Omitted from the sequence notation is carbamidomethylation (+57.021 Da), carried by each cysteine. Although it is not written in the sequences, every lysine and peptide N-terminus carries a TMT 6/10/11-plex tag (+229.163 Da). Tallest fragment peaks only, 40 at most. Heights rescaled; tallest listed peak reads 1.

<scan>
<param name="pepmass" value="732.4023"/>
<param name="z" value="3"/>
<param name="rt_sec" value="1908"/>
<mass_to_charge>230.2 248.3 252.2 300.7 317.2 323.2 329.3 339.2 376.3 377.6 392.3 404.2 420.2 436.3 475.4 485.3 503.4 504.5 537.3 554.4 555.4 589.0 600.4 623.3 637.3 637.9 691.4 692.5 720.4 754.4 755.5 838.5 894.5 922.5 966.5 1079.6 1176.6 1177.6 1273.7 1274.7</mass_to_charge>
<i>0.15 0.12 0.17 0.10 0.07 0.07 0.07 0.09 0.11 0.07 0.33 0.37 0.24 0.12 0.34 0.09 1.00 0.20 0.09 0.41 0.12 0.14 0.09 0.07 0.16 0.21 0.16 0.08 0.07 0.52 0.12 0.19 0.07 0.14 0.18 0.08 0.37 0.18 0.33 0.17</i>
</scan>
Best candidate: SSVPPGPAPPLQFHPQGPR (very strong, 99%)
Modifications: only the fixed ones
Calculated monoisotopic mass: 2194.1850 Da
Mass error: +0.0 ppm
Species: Mus musculus
Measured neutral mass: 2194.185 Da
Fragment matches: 252.2 -> b3²⁺; 300.7 -> b4²⁺; 317.2 -> b1; 329.3 -> y3; 376.3 -> a2; 377.6 -> b6²⁺; 404.2 -> b2; 475.4 -> a3; 485.3 -> b3-H2O; 503.4 -> b3; 504.5 -> b3 13C; 537.3 -> y5-NH3; 554.4 -> y5; 555.4 -> y5 13C; 589.0 -> y10²⁺; 600.4 -> b4; 637.3 -> y11²⁺; 691.4 -> y6; 692.5 -> y6 13C; 754.4 -> b6; 755.5 -> b6 13C; 838.5 -> y7; 894.5 -> a8; 922.5 -> b8; 966.5 -> y8; 1079.6 -> y9; 1176.6 -> y10; 1177.6 -> y10 13C; 1273.7 -> y11; 1274.7 -> y11 13C

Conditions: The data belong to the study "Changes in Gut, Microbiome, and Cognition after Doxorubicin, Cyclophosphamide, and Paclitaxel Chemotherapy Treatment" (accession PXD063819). Sampled organism(s): Mus musculus. The peptides result from digestion with trypsin. The peptides were measured on Orbitrap Eclipse. Fragment masses are of low resolution, good to about 0.5 m/z.